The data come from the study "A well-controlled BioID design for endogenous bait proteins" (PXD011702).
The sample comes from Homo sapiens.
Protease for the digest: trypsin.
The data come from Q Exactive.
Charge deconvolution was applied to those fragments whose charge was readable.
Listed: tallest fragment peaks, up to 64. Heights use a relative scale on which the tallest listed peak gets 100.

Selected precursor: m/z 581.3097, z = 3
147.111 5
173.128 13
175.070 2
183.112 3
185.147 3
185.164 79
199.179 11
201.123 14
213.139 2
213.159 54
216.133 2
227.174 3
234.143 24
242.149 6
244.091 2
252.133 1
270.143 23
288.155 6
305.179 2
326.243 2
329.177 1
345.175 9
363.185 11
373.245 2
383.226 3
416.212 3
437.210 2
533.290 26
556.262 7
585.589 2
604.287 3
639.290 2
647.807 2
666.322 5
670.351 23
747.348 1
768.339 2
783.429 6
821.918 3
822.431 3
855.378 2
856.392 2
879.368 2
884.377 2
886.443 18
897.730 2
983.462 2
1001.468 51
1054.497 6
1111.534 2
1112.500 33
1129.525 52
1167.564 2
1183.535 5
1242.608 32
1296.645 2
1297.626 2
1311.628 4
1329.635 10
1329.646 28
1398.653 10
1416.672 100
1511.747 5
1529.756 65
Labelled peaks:
147.11 → y1
173.13 → internal IS-CO
175.07 → internal SS
183.11 → internal IS-H2O
185.16 → a2
199.18 → internal LI-CO
201.12 → internal IS
213.16 → b2
216.13 → y2-H2O
227.17 → internal LI
234.14 → y2
242.15 → internal LQ
244.09 → internal QD
270.14 → internal ISS-H2O
288.16 → internal ISS
326.24 → b3
345.18 → y3-H2O
363.19 → y3
416.21 → internal SSLQ
437.21 → internal HGIE
533.29 → y5
556.26 → y10-H2O++
670.35 → y6
783.43 → y7
821.92 → y15++
886.44 → y8
983.46 → y9-H2O
1001.47 → y9
1112.50 → y10-NH3
1129.53 → y10
1242.61 → y11
1311.63 → y12-H2O
1329.65 → y12
1398.65 → y13-H2O
1416.67 → y13
1511.75 → y14-H2O
1529.76 → y14
Putative peptide: VLISSLQDCLHGIESK 99%
Modifications: none | Elemental formula: C75H128N20O25S | Calculated monoisotopic mass: 1740.9080 Da | Precursor error: -0.4 ppm | Explained intensity: 91% | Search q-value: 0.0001 | From protein: Cleavage and polyadenylation specificity factor subunit 6 (CPSF6, Q16630) | Protein positions: 468-483 | Taxon: Homo sapiens | Neutral mass: 1740.907 Da | Residues whose order the peaks leave open: G12-I13